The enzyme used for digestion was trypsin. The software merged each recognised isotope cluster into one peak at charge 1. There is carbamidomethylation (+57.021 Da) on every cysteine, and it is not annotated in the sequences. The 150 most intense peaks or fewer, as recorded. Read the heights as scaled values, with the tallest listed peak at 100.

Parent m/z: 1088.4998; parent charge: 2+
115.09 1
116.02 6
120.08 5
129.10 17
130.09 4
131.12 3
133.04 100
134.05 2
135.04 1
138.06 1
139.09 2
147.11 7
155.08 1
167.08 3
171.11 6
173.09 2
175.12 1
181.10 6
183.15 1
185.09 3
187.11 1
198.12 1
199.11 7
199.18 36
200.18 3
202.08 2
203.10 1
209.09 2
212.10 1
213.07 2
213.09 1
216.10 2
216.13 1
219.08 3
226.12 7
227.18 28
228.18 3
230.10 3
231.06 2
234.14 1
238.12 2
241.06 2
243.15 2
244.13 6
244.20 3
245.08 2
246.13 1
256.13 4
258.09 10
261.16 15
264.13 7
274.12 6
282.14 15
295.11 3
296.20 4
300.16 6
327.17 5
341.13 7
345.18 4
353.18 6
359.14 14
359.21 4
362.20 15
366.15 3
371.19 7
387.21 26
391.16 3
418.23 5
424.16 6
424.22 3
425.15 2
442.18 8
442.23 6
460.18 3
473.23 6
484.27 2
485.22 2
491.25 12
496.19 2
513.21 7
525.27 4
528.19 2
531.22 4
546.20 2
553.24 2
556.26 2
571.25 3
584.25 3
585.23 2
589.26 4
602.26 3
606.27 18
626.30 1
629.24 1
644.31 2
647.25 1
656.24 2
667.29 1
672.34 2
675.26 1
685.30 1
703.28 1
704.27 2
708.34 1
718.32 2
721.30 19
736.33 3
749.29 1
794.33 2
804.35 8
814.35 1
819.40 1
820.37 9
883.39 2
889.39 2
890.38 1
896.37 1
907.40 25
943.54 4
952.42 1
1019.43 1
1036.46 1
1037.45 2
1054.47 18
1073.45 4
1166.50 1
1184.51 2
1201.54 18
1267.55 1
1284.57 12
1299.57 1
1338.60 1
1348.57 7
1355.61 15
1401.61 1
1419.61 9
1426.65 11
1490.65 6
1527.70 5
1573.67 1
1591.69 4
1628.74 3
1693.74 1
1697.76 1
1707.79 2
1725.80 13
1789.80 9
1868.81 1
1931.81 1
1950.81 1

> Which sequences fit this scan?
LLCPTTAAM[+15.9949]FFSVDDETNK (confidence 99%)

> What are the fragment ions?
120.08 [immonium F]; 129.10 [y1-H2O]; 130.09 [y1-NH3]; 133.04 [immonium C(cam)]; 134.05 [immonium C(cam) iso1]; 147.11 [y1]; 155.08 [internal TA-H2O]; 171.11 [internal PT-CO]; 173.09 [internal TA]; 181.10 [internal PT-H2O]; 185.09 [internal TT-H2O]; 187.11 [internal SV]; 199.11 [internal PT]; 199.18 [a2]; 200.18 [a2 iso1]; 203.10 [internal TT]; 216.10 [internal TN]; 219.08 [internal AM[+15.9949]]; 227.18 [b2]; 228.18 [b2 iso1]; 230.10 [internal CP-CO]; 231.06 [internal DD]; 243.15 [y2-H2O]; 244.13 [y2-NH3]; 245.08 [internal DE]; 246.13 [internal LC-CO]; 258.09 [internal CP]; 261.16 [y2]; 274.12 [internal LC]; 282.14 [internal PTT-H2O]; 295.11 [internal M[+15.9949]F]; 300.16 [internal PTT]; 341.13 [internal CPT-H2O]; 345.18 [y3-NH3]; 359.14 [internal CPT]; 359.21 [a3]; 362.20 [y3]; 366.15 [internal AM[+15.9949]F]; 371.19 [internal PTTA]; 387.21 [b3]; 391.16 [internal TAAM[+15.9949]]; 442.18 [internal M[+15.9949]FF]; 442.23 [internal PTTAA]; 460.18 [internal CPTT]; 473.23 [y4-H2O]; 491.25 [y4]; 606.27 [y5]; 703.28 [y6-H2O]; 704.27 [y6-NH3]; 721.30 [y6]; 820.37 [y7]; 889.39 [y8-H2O]; 890.38 [y8-NH3]; 907.40 [y8]; 1036.46 [y9-H2O]; 1037.45 [y9-NH3]; 1054.47 [y9]; 1184.51 [y10-NH3]; 1201.54 [y10]; 1284.57 [y11-CH4SO]; 1348.57 [y11]; 1355.61 [y12-CH4SO]; 1401.61 [y12-H2O]; 1419.61 [y12]; 1426.65 [y13-CH4SO]; 1490.65 [y13]; 1527.70 [y14-CH4SO]; 1573.67 [y14-H2O]; 1591.69 [y14]; 1628.74 [y15-CH4SO]; 1725.80 [y16-CH4SO]; 1789.80 [y16]; 1931.81 [y17-H2O]

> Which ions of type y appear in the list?
y1, y2, y3, y4, y5, y6, y7, y8, y9, y10, y11, y12, y13, y14 and y16.

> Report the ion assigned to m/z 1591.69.
The ion y14 gives the peak at m/z 1591.69; it corresponds to the last 14 residues (TAAMFFSVDDETNK), charge 1+.

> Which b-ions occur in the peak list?
b2 and b3.

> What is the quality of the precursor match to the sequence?
The error is -0.6 ppm, given a calculated m/z of 1088.5005.